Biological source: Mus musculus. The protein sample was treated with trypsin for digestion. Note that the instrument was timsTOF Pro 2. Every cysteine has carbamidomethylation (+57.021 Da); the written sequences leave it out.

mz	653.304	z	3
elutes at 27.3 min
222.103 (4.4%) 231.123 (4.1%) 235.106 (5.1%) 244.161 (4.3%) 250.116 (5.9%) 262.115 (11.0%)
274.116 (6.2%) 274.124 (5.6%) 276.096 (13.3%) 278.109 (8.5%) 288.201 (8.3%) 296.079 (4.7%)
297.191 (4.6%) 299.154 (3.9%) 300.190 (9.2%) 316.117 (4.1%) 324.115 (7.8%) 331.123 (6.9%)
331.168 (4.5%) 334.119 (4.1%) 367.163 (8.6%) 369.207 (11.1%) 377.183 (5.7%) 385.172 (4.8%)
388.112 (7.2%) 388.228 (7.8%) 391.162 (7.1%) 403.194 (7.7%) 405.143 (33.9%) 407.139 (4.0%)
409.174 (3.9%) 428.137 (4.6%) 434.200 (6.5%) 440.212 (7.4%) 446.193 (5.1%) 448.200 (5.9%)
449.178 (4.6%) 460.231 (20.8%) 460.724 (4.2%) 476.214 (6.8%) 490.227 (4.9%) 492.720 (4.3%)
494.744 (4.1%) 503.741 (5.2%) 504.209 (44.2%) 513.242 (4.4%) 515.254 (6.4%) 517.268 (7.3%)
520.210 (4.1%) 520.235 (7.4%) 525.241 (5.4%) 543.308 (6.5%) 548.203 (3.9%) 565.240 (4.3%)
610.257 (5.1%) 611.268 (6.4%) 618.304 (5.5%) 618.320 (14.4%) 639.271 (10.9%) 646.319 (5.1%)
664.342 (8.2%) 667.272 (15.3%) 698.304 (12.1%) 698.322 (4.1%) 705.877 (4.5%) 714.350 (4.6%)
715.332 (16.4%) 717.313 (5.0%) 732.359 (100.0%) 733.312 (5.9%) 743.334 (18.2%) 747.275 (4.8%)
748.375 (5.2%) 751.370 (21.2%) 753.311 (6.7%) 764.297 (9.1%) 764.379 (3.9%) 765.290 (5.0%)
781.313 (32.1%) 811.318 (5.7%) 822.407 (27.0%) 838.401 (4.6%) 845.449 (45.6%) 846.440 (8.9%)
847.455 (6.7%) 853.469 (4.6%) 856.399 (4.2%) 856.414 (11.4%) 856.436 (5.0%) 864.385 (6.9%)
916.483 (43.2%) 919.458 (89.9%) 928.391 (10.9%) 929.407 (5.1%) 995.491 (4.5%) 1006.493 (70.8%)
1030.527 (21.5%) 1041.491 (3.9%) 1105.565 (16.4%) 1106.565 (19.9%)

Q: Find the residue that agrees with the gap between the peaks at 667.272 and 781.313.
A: Subtraction gives 114.041, which matches the residue mass of asparagine (N) (114.043).

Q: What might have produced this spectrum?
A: M[Oxidation]QEVYNFNAINNSEIR
Confidence: 99%
Lower-ranked matches: none close

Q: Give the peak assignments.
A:
* 288.201 = y2
* 618.320 = y5
* 732.359 = y6
* 845.449 = y7
* 916.483 = y8
* 1030.527 = y9
* 646.319 = y11^2
* 276.096 = b2
* 405.143 = b3
* 504.209 = b4
* 667.272 = b5
* 781.313 = b6
* 928.391 = b7
* 714.350 = y6-18
* 715.332 = y6-17
* 388.112 = b3-17
* 440.212 = b4-64
* 717.313 = b6-64
* 764.297 = b6-17
* 864.385 = b7-64
* 476.214 = a4
* 331.123 = NSE internal
* 520.235 = QEVY internal

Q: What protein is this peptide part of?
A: Leukotriene A-4 hydrolase (Lta4h, P24527), residues 521 to 536.

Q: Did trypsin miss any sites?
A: None.

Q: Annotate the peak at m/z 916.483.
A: At m/z 916.483 the ion is y8, which denotes the last 8 residues (AINNSEIR), charge 1+.